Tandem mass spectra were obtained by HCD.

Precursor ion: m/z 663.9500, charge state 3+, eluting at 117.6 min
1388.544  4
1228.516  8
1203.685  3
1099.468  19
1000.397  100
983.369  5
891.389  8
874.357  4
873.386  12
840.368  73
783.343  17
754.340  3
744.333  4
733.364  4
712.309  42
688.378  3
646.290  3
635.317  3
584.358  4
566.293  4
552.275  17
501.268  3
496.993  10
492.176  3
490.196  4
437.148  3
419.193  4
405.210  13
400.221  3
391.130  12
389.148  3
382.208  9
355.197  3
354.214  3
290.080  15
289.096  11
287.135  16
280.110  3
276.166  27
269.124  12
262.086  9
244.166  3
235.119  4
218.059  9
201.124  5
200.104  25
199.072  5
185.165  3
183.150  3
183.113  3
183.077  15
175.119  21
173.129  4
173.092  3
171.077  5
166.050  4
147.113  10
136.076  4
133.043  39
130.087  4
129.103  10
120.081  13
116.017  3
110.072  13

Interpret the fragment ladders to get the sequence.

Given a precursor m/z of 663.9500 and a charge of 3+, the neutral mass equals 1988.828 Da.

For the y series, read from the C-terminus and start from water plus a proton (19.018):
y1 175.119: +156.101 = R
y2 276.166: +101.047 = T
y3 405.210: +129.044 = E
y4 552.275: +147.065 = F
y5 712.309: +160.034 = C(+57.02)
y6 783.343: +71.034 = A
y7 840.368: +57.025 = G
y8 1000.397: +160.029 = C(+57.02)
y9 1099.468: +99.071 = V
y10 1228.516: +129.048 = E
y11 1388.544: +160.028 = C(+57.02)
Final y -> MH+: 601.29 = unidentified residues

b-ion ladder, read starting at the N-terminus, from a single proton (1.007):
b2 200.104: +199.097 = a mass that would fit A + Q
b3 287.135: +87.031 = S
b4 400.221: +113.086 = L/I
b5 501.268: +101.047 = T
b? 891.389: +390.121 = unidentified residues

Joining the ladders at b 501.268 and y 1388.544: 101.03 = T

Putting the steps together: [gap 199.097]SLTTC(cam)EVC(cam)GAC(cam)FETR. This is not a full sequence. Leu and Ile weigh the same, so both are written L.

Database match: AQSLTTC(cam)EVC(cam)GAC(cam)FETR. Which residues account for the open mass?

The gap of 199.097 is AQ, calculated 199.096.
Whole peptide: calculated 1988.839 Da, measured 1988.828.

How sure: 0.90
What each peak is: 120.081 imm(F), 133.043 imm(C(cam)), 173.129 int SL-CO, 175.119 y1+, 183.077 b2-NH3+, 183.113 int SL-H2O, 200.104 b2+, 201.124 int SL, 218.059 int C(cam)G, 262.086 int TC(cam), 269.124 b3-H2O+, 276.166 y2+, 287.135 b3+, 289.096 int C(cam)GA, 290.080 int C(cam)E, 382.208 b4-H2O+, 389.148 int C(cam)EV, 391.130 int TC(cam)E, 400.221 b4+, 405.210 y3+, 437.148 int C(cam)FE, 490.196 int TC(cam)EV, 492.176 int TTC(cam)E, 501.268 b5+, 552.275 y4+, 712.309 y5+, 744.333 b7-H2O+, 783.343 y6+, 840.368 y7+, 873.386 b8-H2O+, 874.357 b8-NH3+, 891.389 b8+, 983.369 y8-NH3+, 1000.397 y8+, 1099.468 y9+, 1228.516 y10+, 1388.544 y11+